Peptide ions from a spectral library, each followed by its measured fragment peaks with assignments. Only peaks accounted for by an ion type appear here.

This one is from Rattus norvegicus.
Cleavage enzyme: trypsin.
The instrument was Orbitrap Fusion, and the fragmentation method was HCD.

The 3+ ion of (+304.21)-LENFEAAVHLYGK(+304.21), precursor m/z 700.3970
120.081,0.622[immonium F]  305.214,0.558[cleaved tag]  390.304,0.190[a1]  418.299,0.687[b1]  451.320,0.946[y1]
508.341,0.642[y2]  547.341,0.226[b2]  658.352,0.171[b9++]  661.384,0.625[b3]  671.404,1.000[y3]
784.488,0.386[y4]  808.452,0.306[b4]  921.546,0.187[y5]  937.495,0.363[b5]  1008.531,0.327[b6]
1079.568,0.510[b7]  1178.636,0.330[b8]
Conf.: almost certain, 99%

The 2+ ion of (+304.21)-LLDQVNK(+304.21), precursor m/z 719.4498
244.093,0.059[internal DQ]  305.214,0.743[cleaved tag]  357.177,0.063[internal LDQ]  390.304,0.418[a1]  418.299,0.979[b1]
451.320,0.628[y1]  503.387,0.049[a2]  531.383,0.360[b2]  548.336,0.064[y2-NH3]  565.363,0.609[y2]
646.409,1.000[b3]  664.431,0.247[y3]  710.445,0.058[precursor-H2O++]  710.937,0.097[precursor-NH3++]  746.473,0.092[a4]
774.468,0.595[b4]  792.490,0.375[y4]  845.542,0.096[a5]  873.536,0.367[b5]  907.517,0.220[y5]
987.579,0.167[b6]  1020.601,0.243[y6]
Conf.: almost certain, 99%

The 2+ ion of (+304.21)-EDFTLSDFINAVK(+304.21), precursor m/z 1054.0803
120.081,0.078[immonium F]  305.214,0.280[cleaved tag]  350.136,0.030[internal SDF]  406.262,0.109[a1]  434.257,0.299[b1]
451.320,1.000[y1]  549.284,0.642[b2]  550.388,0.349[y2]  621.425,0.289[y3]  668.358,0.072[a3]
696.352,0.228[b3]  718.442,0.055[y4-NH3]  735.468,0.389[y4]  769.405,0.047[a4]  779.390,0.135[b4-H2O]
797.400,0.341[b4]  848.553,0.117[y5]  882.488,0.070[a5]  892.473,0.055[b5-H2O]  910.483,0.213[b5]
979.509,0.039[b6-H2O]  995.621,0.141[y6]  997.515,0.068[b6]  1045.075,0.040[precursor-H2O++]  1045.572,0.066[precursor-NH3++]
1094.533,0.046[b7-H2O]  1110.647,0.066[y7]  1112.543,0.456[b7]  1197.679,0.110[y8]  1231.616,0.064[a8]
1259.611,0.231[b8]  1310.766,0.048[y9]  1372.696,0.130[b9]  1468.723,0.031[b10-H2O]  1486.737,0.105[b10]
1557.775,0.091[b11]  1656.846,0.042[b12]
Conf.: almost certain, 99%

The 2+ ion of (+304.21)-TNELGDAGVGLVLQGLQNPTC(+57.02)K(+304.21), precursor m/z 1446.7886
270.181,0.021[internal VGL]  299.171,0.031[internal LQG]  305.214,0.164[cleaved tag]  378.266,0.039[a1]  406.262,0.154[b1]
413.215,0.018[internal GLQN]  451.320,0.262[y1]  502.295,0.020[b2-H2O]  520.304,0.128[b2]  611.350,0.298[y2]
621.353,0.087[a3]  649.347,0.378[b3]  694.388,0.033[y3-H2O]  712.398,0.081[y3]  734.437,0.057[a4]
762.431,0.243[b4]  791.441,0.060[y4-H2O]  809.451,1.000[y4]  819.453,0.088[b5]  906.467,0.027[y5-NH3]
916.467,0.031[b6-H2O]  923.494,0.272[y5]  934.479,0.422[b6]  977.522,0.026[a7]  1005.517,0.195[b7]
1033.541,0.024[y6-H2O]  1034.527,0.052[y6-NH3]  1051.552,0.108[y6]  1062.537,0.220[b8]  1133.611,0.079[a9]
1161.606,0.154[b9]  1164.635,0.034[y7]  1218.629,0.136[b10]  1221.657,0.143[y8]  1303.716,0.035[a11]
1331.713,0.127[b11]  1349.716,0.056[y9]  1430.781,0.100[b12]  1462.800,0.055[y10]  1543.862,0.039[b13]
1561.875,0.030[y11]  1731.977,0.023[y13]
Conf.: almost certain, 99%

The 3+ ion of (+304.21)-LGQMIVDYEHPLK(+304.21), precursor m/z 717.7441
136.076,0.204[immonium Y]  183.149,0.069[internal PL-CO]  186.087,0.031[internal GQ]  211.144,0.026[internal PL]  235.119,0.083[internal HP]
239.114,0.025[internal EH-CO]  249.098,0.044[internal EH-H2O]  251.103,0.058[internal DY-CO]  267.109,0.065[internal EH]  279.097,0.024[internal DY]
305.214,0.136[cleaved tag]  317.128,0.034[internal GQM]  328.187,0.042[internal IVD]  331.232,0.091[y3++]  390.304,0.073[a1]
399.762,0.070[y4++]  412.162,0.021[internal YEH-H2O]  418.299,0.224[b1]  430.172,0.051[internal YEH]  430.212,0.024[internal GQMI]
451.320,0.530[y1]  475.320,0.069[b2]  545.199,0.024[internal DYEH]  564.404,0.271[y2]  575.384,0.043[a3]
603.378,0.411[b3]  661.457,1.000[y3]  706.424,0.063[a4]  734.419,0.538[b4]  745.886,0.037[b10++]
780.505,0.042[y4-H2O]  798.516,0.059[y4]  819.508,0.040[a5]  847.503,0.241[b5]  946.571,0.091[b6]
1061.598,0.281[b7]  1196.667,0.023[a8]  1205.649,0.024[y7]  1224.662,0.056[b8]  1353.704,0.094[b9]
Conf.: almost certain, 99%